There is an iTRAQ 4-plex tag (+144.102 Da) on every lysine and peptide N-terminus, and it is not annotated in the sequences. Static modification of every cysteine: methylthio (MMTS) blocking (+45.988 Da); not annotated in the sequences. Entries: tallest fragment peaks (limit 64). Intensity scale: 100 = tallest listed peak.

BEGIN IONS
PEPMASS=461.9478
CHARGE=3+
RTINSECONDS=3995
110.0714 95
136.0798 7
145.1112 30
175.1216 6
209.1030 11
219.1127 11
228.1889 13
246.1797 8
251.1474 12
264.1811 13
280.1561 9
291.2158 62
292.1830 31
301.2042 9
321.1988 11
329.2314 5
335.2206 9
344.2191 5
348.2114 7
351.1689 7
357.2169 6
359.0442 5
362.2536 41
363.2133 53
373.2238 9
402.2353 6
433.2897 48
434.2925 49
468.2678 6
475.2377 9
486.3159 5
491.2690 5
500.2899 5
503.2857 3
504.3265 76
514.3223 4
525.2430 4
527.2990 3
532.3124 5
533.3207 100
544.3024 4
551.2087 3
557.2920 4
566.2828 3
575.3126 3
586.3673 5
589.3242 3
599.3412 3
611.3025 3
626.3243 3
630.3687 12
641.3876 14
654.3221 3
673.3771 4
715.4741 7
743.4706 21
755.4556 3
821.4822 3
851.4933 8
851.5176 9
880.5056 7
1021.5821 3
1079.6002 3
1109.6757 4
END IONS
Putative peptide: FAVAPLHAAAK
Certainty: 99%
Bond coverage: 9 of 10
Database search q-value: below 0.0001
Organism: Acidithiobacillus ferrooxidans
Neutral mass: 1382.822 Da
Annotation: 291.2158 y1, 362.2536 y2, 433.2897 y3, 504.3265 y4, 641.3876 y5, 321.1988 y5++, 851.5176 y7, 292.1830 b1, 363.2133 b2, 533.3207 b4, 630.3687 b5, 743.4706 b6, 880.5056 b7, 486.3159 y4-H2O, 264.1811 a1, 335.2206 a2, 434.2925 a3, 209.1030 internal-HA, 110.0714 Imm-H, 145.1112 cleaved tag

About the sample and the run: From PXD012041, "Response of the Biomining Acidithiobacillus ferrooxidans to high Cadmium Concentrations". Taxon: Acidithiobacillus ferrooxidans ATCC 53993. The study asks how the biomining acidophile Acidithiobacillus ferrooxidans ATCC 53993 copes with high cadmium concentrations. Cells grown without cadmium, cells adapted to 100 mM CdSO4 and cells given a 60 min shock in 75 mM CdSO4 were compared by iTRAQ 4-plex quantitative proteomics. The three labelled samples were pooled into one mix, which was injected three times as technical replicates. Conditions of this sample: strain: ATCC 53993; material: cells; itraq mix: control (114), adapted to 100 mM CdSO4 (115), 60 min shock in 75 mM CdSO4 (116). Digestion protease: trypsin. Analysis was carried out on TripleTOF 5600.